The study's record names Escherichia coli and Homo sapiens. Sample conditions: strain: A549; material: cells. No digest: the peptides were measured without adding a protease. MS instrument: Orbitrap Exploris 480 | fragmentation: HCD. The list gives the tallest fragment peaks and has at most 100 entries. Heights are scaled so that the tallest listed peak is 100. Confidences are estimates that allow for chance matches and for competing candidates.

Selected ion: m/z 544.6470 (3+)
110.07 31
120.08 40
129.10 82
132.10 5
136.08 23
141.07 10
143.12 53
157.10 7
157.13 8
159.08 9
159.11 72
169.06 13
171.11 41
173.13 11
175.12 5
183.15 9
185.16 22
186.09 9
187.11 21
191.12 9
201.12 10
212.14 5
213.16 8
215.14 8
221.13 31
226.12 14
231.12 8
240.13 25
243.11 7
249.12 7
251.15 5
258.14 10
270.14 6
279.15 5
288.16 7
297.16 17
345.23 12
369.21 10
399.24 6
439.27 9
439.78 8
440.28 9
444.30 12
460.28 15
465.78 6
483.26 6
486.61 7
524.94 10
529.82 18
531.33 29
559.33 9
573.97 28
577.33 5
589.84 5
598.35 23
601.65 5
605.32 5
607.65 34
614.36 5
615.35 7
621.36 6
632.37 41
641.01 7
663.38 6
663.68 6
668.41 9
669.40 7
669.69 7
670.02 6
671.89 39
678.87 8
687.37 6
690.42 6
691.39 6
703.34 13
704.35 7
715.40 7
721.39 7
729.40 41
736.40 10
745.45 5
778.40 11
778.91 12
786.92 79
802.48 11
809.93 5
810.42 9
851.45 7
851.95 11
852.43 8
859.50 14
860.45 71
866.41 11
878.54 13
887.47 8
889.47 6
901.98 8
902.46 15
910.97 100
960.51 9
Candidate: AFKAINQGGLTSVAVR
Certainty: 99%
Source protein: Proteasome subunit alpha type-6 (PSMA6, P60900)
Protein positions: 28-43
Neutral mass: 1630.919 Da
Stretches of unproven order: A1-I5, N6-Q7, T11-S12, A14-V15
What each peak is: y1 at 175.12 | y3 at 345.23 | y4 at 444.30 | y6 at 632.37 | y7 at 745.45 | y8 at 802.48 | y9 at 859.50 | b5 at 531.33 | b9 at 887.47 | b15²⁺ at 729.40 | y6-H2O at 614.36 | y6-NH3 at 615.35 | a2 at 191.12 | imm. F at 120.08